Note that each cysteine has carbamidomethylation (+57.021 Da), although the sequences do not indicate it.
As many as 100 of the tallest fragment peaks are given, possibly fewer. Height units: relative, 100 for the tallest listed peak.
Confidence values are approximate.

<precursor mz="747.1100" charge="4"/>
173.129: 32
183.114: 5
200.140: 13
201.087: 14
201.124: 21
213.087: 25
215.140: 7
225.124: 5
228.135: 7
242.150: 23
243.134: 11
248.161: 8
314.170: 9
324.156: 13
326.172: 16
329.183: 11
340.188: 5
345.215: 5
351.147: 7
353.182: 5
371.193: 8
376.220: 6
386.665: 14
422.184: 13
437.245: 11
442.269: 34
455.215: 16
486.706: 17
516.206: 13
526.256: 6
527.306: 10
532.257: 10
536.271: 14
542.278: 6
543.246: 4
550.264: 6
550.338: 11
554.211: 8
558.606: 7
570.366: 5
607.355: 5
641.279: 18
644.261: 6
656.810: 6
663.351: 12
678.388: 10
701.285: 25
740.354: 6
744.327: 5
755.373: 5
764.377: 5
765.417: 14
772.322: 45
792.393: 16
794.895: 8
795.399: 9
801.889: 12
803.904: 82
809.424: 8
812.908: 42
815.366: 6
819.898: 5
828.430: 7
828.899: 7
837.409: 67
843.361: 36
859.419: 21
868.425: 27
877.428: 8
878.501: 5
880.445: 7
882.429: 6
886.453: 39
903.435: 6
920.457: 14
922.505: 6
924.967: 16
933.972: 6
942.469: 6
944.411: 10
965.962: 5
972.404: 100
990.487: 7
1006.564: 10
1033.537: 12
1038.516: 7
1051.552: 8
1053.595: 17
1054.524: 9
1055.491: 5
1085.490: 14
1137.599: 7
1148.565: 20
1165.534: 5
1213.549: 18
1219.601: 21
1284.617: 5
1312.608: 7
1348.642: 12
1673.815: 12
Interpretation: REDDQGAAEIQVPN(deam)LEADLQELSQSKT
Probability: 85%
PTMs: deamidation on N14
Chemical formula: C123H201N35O51
Calculated monoisotopic mass: 2984.4211 Da
Share of listed intensity explained: 44%
Bonds covered: 15 of 26
Protein: X antigen family member 5 (XAGE5, Q8WWM1)
Species: Homo sapiens
Precursor neutral mass: 2984.411 Da
Order not fixed by the main ion series: R1-D4, P13-L15, Q20-S25, K26-T27
Annotated peaks: y2 at 248.16, y8 at 920.46, y9 at 1033.54, y10 at 1148.57, y11 at 1219.60, y12 at 1348.64, y15 at 1673.82, y15 2+ at 837.41, b4 at 516.21, b5 at 644.26, b6 at 701.29, b6 2+ at 351.15, b7 at 772.32, b7 2+ at 386.67, b8 at 843.36, b8 2+ at 422.18, b9 at 972.40, b9 2+ at 486.71, b10 at 1085.49, b10 2+ at 543.25, b11 at 1213.55, b12 at 1312.61, b12 2+ at 656.81, y8-NH3 at 903.44, y15-NH3 2+ at 828.90, y17-NH3 2+ at 942.47, y24-NH3 2+ at 1284.62, a7 at 744.33, a8 at 815.37, a9 at 944.41, int AEI at 314.17, int PN(deam)L at 326.17, int LSQ at 329.18, int EIQ-H2O at 353.18, int EIQ at 371.19, int PN(deam)LE at 455.22, int PN(deam)LEAD at 641.28

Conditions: The origin of the sample is Homo sapiens. The fragmentation method was HCD.